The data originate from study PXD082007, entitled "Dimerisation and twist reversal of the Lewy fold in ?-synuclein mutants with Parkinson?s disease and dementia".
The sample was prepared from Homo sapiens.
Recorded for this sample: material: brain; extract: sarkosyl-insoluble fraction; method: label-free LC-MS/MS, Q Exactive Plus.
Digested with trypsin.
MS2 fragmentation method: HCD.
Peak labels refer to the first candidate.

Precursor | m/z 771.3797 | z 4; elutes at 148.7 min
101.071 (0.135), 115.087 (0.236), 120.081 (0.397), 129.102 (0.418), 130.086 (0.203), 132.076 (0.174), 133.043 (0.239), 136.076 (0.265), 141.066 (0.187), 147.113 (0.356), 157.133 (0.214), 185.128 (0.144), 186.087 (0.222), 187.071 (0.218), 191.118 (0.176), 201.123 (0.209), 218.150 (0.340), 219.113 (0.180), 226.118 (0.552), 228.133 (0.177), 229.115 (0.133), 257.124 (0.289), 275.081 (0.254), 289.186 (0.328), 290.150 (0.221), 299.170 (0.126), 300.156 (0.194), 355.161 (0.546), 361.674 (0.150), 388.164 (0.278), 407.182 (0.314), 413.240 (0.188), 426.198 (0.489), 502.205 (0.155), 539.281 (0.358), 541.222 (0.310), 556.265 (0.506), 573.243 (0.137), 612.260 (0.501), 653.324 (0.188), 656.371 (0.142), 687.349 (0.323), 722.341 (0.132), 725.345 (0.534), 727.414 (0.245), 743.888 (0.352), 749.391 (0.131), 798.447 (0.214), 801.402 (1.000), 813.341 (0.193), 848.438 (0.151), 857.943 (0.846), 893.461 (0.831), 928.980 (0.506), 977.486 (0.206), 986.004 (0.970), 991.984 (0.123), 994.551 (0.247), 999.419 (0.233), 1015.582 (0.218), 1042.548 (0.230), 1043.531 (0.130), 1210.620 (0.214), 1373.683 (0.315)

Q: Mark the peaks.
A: 147.113 -> y1, 218.150 -> y2, 289.186 -> y3, 994.551 -> y9, 1210.620 -> y11, 1373.683 -> y12, 687.349 -> y12^2+, 743.888 -> y13^2+, 801.402 -> y14^2+, 857.943 -> y15^2+, 893.461 -> y16^2+, 928.980 -> y17^2+, 986.004 -> y18^2+, 1042.548 -> y19^2+, 187.071 -> b2, 541.222 -> b5, 612.260 -> b6, 725.345 -> b7, 999.419 -> b9, 129.102 -> y1-H2O, 130.086 -> y1-NH3, 201.123 -> y2-NH3, 977.486 -> y18-NH3^2+, 157.133 -> int AI-CO, 185.128 -> int AI, 186.087 -> int NA, 226.118 -> int PQ, 228.133 -> int IN, 257.124 -> int NAA, 275.081 -> int NC(cam), 299.170 -> int AIN, 300.156 -> int AID, 355.161 -> int PQE, 388.164 -> int INC(cam), 413.240 -> int AIDI, 426.198 -> int PQEA, 502.205 -> int NC(cam)LN, 539.281 -> int PQEAI, 653.324 -> int PQEAIN, 101.071 -> immonium Q, 120.081 -> immonium F, 133.043 -> immonium C(cam), 136.076 -> immonium Y

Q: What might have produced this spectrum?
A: ADPQEAINC(cam)LNAAIDIYTDMGRFTIAAK - very high, 99%

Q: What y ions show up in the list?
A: y1, y2, y3, y9, y11, y12, y13, y14, y15, y16, y17, y18 and y19.

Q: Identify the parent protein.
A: Beta-soluble NSF attachment protein (NAPB, Q9H115), residues 95 to 122.

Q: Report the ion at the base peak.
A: The signal at m/z 801.402 is annotated y14^2+: the last 14 residues (DIYTDMGRFTIAAK), charge 2+.

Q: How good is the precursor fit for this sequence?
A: Using the theoretical m/z of 771.3798, one obtains an error of -0.1 ppm.